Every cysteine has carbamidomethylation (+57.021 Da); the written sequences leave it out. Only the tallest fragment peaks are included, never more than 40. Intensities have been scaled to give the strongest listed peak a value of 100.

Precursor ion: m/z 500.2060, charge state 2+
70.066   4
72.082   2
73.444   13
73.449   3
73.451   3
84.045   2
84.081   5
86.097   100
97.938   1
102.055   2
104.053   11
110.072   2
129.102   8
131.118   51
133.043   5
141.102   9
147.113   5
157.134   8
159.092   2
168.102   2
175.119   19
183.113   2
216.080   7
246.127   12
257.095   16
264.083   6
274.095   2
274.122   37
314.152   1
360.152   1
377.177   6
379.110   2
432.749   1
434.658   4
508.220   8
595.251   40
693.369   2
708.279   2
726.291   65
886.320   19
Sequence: LCMSMSDR [very strong]
Mods: only the fixed ones
Theoretical neutral mass: 998.3984 Da
Error: -0.9 ppm
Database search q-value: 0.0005
From protein: EF-hand domain-containing protein (NEMVEDRAFT_v1g184228, A7S0P5)
Location: 102-109
Species: Nematostella vectensis
Interpreted peaks: Imm-L/I at 86.097; Imm-M at 104.053; Imm-C(cam) at 133.043; y1 at 175.119; a2 at 246.127; b2 at 274.122; y3-NH3 at 360.152; y3 at 377.177; internal-CMS at 379.110; y7-H2O^2 at 434.658; y4 at 508.220; y5 at 595.251; y6-H2O at 708.279; y6 at 726.291; y7 at 886.320

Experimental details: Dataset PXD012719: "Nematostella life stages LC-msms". The sample comes from Nematostella vectensis. Proteolysis was carried out with trypsin. Data acquired on Q Exactive. Fragment peaks have been charge-reduced to 1+ wherever their charge could be determined.